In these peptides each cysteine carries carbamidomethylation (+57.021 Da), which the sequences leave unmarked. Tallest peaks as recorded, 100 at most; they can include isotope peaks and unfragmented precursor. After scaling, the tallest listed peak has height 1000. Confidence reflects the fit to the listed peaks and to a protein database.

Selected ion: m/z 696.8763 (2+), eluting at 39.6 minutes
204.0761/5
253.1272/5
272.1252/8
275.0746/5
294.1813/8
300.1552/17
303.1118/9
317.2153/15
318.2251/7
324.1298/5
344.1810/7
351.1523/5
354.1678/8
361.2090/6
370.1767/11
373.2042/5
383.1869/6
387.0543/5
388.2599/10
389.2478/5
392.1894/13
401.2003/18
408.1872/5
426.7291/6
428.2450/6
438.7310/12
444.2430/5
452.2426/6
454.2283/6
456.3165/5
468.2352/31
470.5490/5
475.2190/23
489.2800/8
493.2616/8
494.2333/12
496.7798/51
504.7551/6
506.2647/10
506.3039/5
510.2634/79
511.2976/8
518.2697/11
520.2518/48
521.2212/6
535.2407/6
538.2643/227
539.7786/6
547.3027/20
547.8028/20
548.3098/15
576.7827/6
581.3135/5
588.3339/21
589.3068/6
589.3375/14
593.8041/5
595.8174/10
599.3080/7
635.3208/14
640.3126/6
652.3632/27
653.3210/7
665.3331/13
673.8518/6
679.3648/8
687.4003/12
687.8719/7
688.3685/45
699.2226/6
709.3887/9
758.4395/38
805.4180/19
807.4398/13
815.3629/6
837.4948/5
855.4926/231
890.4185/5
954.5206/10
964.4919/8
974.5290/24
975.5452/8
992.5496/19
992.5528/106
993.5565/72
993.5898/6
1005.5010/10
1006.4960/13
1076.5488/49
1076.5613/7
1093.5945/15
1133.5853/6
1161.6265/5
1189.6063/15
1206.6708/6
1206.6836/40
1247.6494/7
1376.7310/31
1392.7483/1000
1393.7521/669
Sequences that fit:
- GELTHPAVAEALGK, near certain, 99%
Monoisotopic mass: 1391.7409 Da | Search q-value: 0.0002 | Protein match: Alanine dehydrogenase (CCNA_03689, A0A0H3CC84) | Residues: 347-360 | Measured neutral mass: 1391.738 Da | Peptide ends: one end was not made by the enzyme
Ions assigned:
- y3, 317.22
- y4, 388.26
- y6, 588.33
- y7, 687.40
- y8, 758.44
- y9, 855.49
- y9^2, 428.25
- y10, 992.55
- y10^2, 496.78
- y11, 1093.59
- y11^2, 547.30
- y12, 1206.68
- b3, 300.16
- b4, 401.20
- b5, 538.26
- b6, 635.32
- b8, 805.42
- b9^2, 438.73
- b10, 1005.50
- b11, 1076.55
- b12, 1189.61
- y10-18, 974.53
- y11-17, 1076.56
- b4-18, 383.19
- b5-18, 520.25
- a5, 510.26
- a12, 1161.63
- p-18^2, 687.87
- p-17^2, 688.37
- p, 1392.75
- internal AEA, 272.13
- internal ELT, 344.18
- y11^2 M+1, 547.80
- y11^2 M+2, 548.31
- y6 M+1, 589.34
- y10 M+1, 993.56
- b10 M+1, 1006.50
- p M+1, 1393.75

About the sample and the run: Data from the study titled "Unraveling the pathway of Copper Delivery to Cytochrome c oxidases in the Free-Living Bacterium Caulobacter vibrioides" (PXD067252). Origin (species): Caulobacter vibrioides NA1000. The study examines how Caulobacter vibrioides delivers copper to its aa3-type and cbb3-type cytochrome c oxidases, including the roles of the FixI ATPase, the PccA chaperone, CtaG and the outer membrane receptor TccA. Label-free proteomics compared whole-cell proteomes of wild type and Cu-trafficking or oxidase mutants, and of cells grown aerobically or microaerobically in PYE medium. Sample conditions: strain: NA1000; material: whole cells. The digest was prepared with trypsin. Spectrometer: timsTOF Pro.